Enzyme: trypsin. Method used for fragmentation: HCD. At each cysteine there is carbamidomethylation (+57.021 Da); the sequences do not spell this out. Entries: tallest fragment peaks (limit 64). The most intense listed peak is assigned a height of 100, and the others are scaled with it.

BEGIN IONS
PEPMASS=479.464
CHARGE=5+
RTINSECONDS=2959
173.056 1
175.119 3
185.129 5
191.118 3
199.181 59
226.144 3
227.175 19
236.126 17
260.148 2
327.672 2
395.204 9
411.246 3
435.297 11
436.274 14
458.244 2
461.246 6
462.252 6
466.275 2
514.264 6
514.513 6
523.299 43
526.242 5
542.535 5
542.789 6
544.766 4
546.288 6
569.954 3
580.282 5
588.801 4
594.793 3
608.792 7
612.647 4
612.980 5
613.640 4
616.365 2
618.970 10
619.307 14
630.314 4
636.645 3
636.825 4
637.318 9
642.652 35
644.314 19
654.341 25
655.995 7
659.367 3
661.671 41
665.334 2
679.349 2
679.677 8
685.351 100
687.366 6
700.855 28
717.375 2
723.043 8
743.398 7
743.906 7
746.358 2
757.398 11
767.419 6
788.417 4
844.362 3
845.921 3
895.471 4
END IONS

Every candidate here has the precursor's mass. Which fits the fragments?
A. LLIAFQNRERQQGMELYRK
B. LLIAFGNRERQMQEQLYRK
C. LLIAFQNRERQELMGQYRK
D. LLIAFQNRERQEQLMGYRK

Option: D; peptide: LLIAFQNRERQEQLMGYRK.

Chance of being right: 0.99
Labelled peaks: 185.129 is int. IA, 199.181 is a2, 227.175 is b2, 327.672 is y5 2+, 466.275 is y3, 523.299 is y4, 569.954 is y13 3+, 612.647 is y14 3+, 612.980 is y14 3+ isotope, 637.318 is y5-NH3, 654.341 is y5, 661.671 is y15 3+, 685.351 is y16 3+, 723.043 is y17 3+, 767.419 is y6, 788.417 is y12-H2O 2+, 845.921 is y13-NH3 2+, 895.471 is y7